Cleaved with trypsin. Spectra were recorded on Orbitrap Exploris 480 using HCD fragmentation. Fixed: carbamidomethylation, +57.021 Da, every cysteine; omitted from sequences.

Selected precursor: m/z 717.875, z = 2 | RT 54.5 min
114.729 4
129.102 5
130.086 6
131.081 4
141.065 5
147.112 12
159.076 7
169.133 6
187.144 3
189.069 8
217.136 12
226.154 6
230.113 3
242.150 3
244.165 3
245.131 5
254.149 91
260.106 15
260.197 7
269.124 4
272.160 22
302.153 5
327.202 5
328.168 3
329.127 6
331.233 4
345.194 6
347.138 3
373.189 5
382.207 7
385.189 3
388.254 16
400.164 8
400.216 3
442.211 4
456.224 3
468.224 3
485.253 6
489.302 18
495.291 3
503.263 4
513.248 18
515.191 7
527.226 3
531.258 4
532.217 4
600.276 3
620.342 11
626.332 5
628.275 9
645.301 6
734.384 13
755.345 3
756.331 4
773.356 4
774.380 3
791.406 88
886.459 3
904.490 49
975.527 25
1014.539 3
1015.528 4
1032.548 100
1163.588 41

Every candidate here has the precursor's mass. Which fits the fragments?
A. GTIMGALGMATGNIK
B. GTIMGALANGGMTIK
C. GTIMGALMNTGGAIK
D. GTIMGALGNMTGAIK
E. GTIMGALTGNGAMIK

Which one? D, GTIMGALGNMTGAIK.

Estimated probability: 0.99
What each peak is: 129.102 (y1-18), 130.086 (y1-17), 131.081 (a2), 141.065 (b2-18), 147.112 (y1), 159.076 (b2), 189.069 (int. MG), 217.136 (int. IM-28), 230.113 (int. TGA), 242.150 (int. GAL), 244.165 (a3), 245.131 (int. IM), 254.149 (b3-18), 260.106 (int. MGA), 260.197 (y2), 272.160 (b3), 302.153 (int. IMG), 329.127 (int. NMT-18), 331.233 (y3), 347.138 (int. NMT), 373.189 (int. IMGA), 385.189 (b4-18), 388.254 (y4), 442.211 (b5-18), 489.302 (y5), 503.263 (a6), 513.248 (b6-18), 531.258 (b6), 620.342 (y6), 626.332 (b7-18), 734.384 (y7), 774.380 (y8-17), 791.406 (y8), 904.490 (y9), 975.527 (y10), 1014.539 (y11-18), 1015.528 (y11-17), 1032.548 (y11), 1163.588 (y12)